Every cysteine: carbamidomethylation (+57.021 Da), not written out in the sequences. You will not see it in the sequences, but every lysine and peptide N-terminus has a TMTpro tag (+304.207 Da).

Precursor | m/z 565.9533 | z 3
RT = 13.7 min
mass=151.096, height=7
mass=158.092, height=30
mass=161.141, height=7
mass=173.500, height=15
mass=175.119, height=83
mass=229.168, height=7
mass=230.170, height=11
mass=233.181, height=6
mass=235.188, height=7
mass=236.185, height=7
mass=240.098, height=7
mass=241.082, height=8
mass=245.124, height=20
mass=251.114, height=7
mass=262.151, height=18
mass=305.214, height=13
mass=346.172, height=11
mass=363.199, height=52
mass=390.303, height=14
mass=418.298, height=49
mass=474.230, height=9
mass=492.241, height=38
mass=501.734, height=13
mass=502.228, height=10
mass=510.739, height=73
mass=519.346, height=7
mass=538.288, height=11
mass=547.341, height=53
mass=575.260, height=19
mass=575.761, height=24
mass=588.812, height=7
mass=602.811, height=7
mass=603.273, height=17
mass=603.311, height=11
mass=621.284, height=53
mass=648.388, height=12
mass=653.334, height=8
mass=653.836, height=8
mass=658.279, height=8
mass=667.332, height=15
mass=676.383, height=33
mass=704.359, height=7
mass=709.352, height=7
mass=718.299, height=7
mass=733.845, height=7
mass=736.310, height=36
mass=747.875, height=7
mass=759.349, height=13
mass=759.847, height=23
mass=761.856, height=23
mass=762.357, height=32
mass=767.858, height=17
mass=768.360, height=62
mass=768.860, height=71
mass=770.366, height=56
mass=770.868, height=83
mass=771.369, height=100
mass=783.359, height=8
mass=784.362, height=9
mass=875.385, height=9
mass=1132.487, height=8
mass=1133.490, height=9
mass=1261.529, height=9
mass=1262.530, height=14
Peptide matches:
1. LEEQRDEETSR (prob. 0.99)
Error: -0.9 ppm
Explained intensity: 53%
Bond coverage: 9 of 10
Protein match: Unconventional myosin-XVIIIa (Myo18a, D3ZFD0)
Precursor neutral mass: 1694.838 Da
Order not fixed by the main ion series: Q4-R5
Fragment assignments:
175.119,y1
262.151,y2
363.199,y3
492.241,y4
621.284,y5
736.310,y6
510.739,y8^2
575.260,y9^2
418.298,b1
547.341,b2
676.383,b3
538.288,b6^2
602.811,b7^2
667.332,b8^2
158.092,y1-NH3
245.124,y2-NH3
346.172,y3-NH3
474.230,y4-H2O
603.273,y5-H2O
718.299,y6-H2O
875.385,y7-NH3
501.734,y8-H2O^2
502.228,y8-NH3^2
1132.487,y9-NH3
1261.529,y10-NH3
390.303,a1
519.346,a2
648.388,a3
305.214,whole tag
575.761,y9^2 iso1
1133.490,y9-NH3 iso1

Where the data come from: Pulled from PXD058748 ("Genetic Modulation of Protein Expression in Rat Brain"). The analysed material came from Rattus norvegicus. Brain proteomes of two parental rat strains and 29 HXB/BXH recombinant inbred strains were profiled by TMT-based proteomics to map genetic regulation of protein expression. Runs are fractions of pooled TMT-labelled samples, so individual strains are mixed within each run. Sample conditions: material: whole brain. Proteolytic enzyme: trypsin. MS/MS on Orbitrap Fusion, fragmentation by HCD.